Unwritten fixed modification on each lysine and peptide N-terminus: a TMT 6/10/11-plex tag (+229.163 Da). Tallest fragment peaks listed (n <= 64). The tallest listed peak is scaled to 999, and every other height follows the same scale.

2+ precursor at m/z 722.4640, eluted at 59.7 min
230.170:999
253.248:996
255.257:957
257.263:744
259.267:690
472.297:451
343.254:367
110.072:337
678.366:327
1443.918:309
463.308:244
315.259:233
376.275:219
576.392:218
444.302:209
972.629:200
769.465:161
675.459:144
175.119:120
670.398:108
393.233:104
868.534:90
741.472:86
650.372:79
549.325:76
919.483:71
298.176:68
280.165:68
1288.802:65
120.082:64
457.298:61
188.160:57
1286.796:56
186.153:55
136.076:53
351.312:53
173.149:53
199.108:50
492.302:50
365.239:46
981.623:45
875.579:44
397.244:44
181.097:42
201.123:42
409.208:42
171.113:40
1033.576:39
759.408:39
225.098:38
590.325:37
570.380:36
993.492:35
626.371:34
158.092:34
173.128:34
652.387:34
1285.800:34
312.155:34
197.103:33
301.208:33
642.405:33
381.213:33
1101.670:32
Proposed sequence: LEPTVVLSK
Confidence: almost certain
Other contenders: nothing close
Modified residues: only the fixed ones
Error: +1.4 ppm
Annotated peaks:
230.170:999 tag ion
253.248:996 ?
255.257:957 ?
257.263:744 ?
259.267:690 ?
472.297:451 b2
343.254:367 b1
110.072:337 ?
678.366:327 ?
1443.918:309 prec
463.308:244 y2
315.259:233 a1
376.275:219 y1
576.392:218 y3
444.302:209 a2
972.629:200 y7
769.465:161 b5
675.459:144 y4
175.119:120 ?
670.398:108 b4
393.233:104 ?
868.534:90 b6
741.472:86 a5
650.372:79 ?
549.325:76 ?
919.483:71 ?
298.176:68 internal PTV
280.165:68 internal PTV-18
1288.802:65 ?
120.082:64 ?
457.298:61 ?
188.160:57 ?
1286.796:56 ?
186.153:55 ?
136.076:53 ?
351.312:53 ?
173.149:53 ?
199.108:50 ?
492.302:50 ?
365.239:46 ?
981.623:45 b7
875.579:44 y6
397.244:44 internal PTVV
181.097:42 ?
201.123:42 ?
409.208:42 ?
171.113:40 ?
1033.576:39 ?
759.408:39 ?
225.098:38 ?
590.325:37 ?
570.380:36 ?
993.492:35 ?
626.371:34 ?
158.092:34 ?
173.128:34 ?
652.387:34 b4-18
1285.800:34 ?
312.155:34 ?
197.103:33 ?
301.208:33 ?
642.405:33 a4
381.213:33 ?
1101.670:32 y8
Likely interfering peptide: YVGEPMSHLESIASSAVR [z=3] - y1 at 175.119; b2 at 492.302; b3 at 549.325; y6 at 590.325; b4 at 678.366; y9 at 919.483; b7 at 993.492

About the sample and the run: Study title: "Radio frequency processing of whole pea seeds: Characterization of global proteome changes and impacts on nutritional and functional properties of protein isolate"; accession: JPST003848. Derived from Lathyrus oleraceus subsp. oleraceus. The sample: material: seed protein isolate. Peptides were produced with trypsin as the protease. Instrument = Q Exactive.